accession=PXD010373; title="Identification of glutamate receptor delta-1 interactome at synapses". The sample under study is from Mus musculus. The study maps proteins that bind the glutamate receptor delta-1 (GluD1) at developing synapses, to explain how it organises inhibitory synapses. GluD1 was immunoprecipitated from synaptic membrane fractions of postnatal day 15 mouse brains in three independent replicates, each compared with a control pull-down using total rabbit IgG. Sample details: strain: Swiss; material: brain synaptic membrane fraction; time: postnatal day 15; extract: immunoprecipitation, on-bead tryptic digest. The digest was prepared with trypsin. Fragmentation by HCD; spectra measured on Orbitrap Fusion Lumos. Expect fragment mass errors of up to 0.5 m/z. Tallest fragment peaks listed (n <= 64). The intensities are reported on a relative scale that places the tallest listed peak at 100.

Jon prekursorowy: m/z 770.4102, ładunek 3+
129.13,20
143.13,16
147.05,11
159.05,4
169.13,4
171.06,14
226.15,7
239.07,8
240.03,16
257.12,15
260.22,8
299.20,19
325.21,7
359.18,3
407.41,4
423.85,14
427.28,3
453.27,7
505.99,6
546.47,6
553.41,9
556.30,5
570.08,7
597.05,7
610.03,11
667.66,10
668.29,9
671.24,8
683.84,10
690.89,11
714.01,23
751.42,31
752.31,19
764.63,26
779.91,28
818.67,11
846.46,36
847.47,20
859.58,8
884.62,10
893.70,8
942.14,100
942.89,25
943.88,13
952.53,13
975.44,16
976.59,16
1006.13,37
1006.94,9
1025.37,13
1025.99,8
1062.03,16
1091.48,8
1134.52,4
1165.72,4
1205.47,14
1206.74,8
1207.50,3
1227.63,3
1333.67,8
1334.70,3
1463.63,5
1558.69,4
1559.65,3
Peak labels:
y1	147.05
y2	260.22
y8	846.46
y8^2+	423.85
y9	975.44
y11	1205.47
y12	1333.67
y14	1558.69
y14^2+	779.91
y16^2+	893.70
y17^2+	942.14
y18^2+	1006.13
y18^3+	671.24
y19^3+	714.01
b2	171.06
b3	299.20
b4	427.28
b7	751.42
b9	976.59
b12	1334.70
b12^2+	668.29
b13	1463.63
b19^2+	1025.37
y1-H2O	129.13
y16-H2O^2+	884.62
a2	143.13
precursor-H2O^3+	764.63
b7 M+1	752.31
y8 M+1	847.47
y14 M+1	1559.65
Candidates, best first:
1. AVQKPVQPKQDDEPPSSAFIK (confidence 0.99)
Chemical formula: C103H165N27O33; Theoretical neutral mass: 2308.2063 Da; Mass error: +1.1 ppm; Explained intensity: 65%; Bonds covered: 11 of 20; Precursor neutral mass: 2308.209 Da; Termini: one end was not made by the enzyme